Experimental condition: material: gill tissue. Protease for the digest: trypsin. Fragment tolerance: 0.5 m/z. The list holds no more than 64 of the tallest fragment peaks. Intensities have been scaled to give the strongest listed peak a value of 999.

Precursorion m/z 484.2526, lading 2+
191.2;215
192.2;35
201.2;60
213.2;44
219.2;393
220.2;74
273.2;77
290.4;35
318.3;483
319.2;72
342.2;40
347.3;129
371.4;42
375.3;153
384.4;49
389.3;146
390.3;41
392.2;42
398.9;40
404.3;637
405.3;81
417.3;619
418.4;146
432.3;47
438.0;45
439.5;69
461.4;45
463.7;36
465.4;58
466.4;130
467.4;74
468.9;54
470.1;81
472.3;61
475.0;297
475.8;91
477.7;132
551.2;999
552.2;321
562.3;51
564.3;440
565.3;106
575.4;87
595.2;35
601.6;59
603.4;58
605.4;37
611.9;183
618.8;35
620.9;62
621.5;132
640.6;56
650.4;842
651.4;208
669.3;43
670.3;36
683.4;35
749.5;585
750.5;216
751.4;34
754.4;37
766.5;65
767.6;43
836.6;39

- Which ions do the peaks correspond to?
  y5	551.2
y6	650.4
y4	404.3
b4	417.3
y7	749.5
b3	318.3
b5	564.3
b2	219.2
y5 isotope	552.2
y7 isotope	750.5
a2	191.2
y6 isotope	651.4
y7(2+)	375.3
a4	389.3
b4 isotope	418.4
b6	621.5
y3	347.3
b5 isotope	565.3
y4 isotope	405.3
y2-NH3	273.2
b2-H2O	201.2
b6-H2O	603.4

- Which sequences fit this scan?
  - AFVVFGGDR (near certain, 99%)

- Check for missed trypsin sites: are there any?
  The peptide contains none.

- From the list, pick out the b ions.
  b2, b3, b4, b5 and b6.

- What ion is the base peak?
  m/z 551.2 is y5: the last 5 residues (FGGDR), charge 1+.

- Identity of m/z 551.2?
  You are looking at y5 at m/z 551.2, which corresponds to the last 5 residues (FGGDR), charge 1+.